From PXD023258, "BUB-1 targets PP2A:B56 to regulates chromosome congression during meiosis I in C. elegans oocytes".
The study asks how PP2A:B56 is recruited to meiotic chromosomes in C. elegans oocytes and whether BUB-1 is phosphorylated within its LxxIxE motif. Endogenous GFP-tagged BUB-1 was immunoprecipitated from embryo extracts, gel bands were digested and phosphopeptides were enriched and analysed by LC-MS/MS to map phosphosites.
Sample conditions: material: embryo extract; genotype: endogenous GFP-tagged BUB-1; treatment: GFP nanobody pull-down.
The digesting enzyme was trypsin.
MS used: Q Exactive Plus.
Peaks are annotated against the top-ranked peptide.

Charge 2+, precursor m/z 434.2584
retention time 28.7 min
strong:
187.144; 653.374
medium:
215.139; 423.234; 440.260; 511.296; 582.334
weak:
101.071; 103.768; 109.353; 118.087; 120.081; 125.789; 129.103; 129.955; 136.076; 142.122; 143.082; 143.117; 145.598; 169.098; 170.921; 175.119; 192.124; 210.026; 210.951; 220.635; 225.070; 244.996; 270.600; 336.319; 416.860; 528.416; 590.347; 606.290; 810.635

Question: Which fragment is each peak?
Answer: 143.082 = internal-AA | 169.098 = internal-AP | 175.119 = y1 | 187.144 = a2 | 215.139 = b2 | 220.635 = y4 2+ | 423.234 = y4-NH3 | 440.260 = y4 | 511.296 = y5 | 582.334 = y6 | 653.374 = y7

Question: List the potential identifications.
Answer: TIAAAPPAR, 99%

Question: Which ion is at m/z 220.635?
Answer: Assignment for m/z 220.635: y4 2+, i.e. the last 4 residues (PPAR), charge 2+.

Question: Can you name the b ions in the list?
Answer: b2.